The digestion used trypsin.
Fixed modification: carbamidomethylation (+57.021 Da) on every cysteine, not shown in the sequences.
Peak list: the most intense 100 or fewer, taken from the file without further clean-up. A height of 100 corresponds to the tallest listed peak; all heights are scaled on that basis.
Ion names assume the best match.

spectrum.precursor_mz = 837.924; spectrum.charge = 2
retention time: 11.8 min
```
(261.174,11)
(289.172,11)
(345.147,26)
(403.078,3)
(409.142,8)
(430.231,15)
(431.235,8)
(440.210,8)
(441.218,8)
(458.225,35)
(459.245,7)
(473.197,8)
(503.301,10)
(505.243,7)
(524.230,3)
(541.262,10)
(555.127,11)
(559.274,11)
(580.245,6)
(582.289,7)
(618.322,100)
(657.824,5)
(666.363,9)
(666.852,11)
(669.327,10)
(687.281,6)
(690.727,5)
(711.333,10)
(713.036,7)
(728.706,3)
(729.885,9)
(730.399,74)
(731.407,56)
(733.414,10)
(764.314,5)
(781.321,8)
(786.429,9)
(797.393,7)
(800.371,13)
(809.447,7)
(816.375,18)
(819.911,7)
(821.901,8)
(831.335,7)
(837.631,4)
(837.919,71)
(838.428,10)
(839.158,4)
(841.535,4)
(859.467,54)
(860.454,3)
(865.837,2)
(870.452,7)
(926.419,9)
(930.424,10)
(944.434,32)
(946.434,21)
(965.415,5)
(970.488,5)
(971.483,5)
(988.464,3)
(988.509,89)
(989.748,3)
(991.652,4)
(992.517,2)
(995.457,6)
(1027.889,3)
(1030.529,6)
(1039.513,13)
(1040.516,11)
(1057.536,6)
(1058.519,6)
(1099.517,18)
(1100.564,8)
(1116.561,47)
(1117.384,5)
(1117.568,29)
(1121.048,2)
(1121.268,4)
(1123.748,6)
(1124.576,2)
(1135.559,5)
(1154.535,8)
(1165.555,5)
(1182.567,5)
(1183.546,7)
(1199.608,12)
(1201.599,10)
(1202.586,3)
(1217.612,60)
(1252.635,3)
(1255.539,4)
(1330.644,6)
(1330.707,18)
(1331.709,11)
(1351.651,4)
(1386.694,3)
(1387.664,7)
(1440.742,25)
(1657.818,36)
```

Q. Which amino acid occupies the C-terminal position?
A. R, arginine.

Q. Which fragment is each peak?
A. 618.322 y5, 988.509 y8, 837.919 precursor^2, 1217.612 y10, 859.467 y7, 1116.561 y9, 458.225 b4, 944.434 b8, 1117.568 y9 13C, 345.147 b3, 1440.742 y12-18, 1330.707 y11, 816.375 b7, 430.231 y7^2, 1039.513 b9-18, 1199.608 y10-18, 559.274 b5, 1040.516 b9-18 13C, 1331.709 y11 13C, 503.301 y4, 838.428 precursor^2 13C, 669.327 b6-18, 541.262 b5-18, 729.885 y12^2, 926.419 b8-18, 1154.535 b10-18, 440.210 b4-18, 1057.536 b9, 971.483 y8-17, 970.488 y8-18, 1386.694 b12

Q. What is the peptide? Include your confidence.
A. SEQLTQEQIDTINR
ID confidence: 99%

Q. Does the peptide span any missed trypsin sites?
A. No missed cleavages.

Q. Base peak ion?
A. m/z 618.322 is assigned as y5, that is, the last 5 residues (DTINR), charge 1+.

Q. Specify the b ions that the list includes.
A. b3, b4, b5, b7, b8, b9 and b12.

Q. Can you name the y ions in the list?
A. y4, y5, y7, y8, y9, y10, y11 and y12.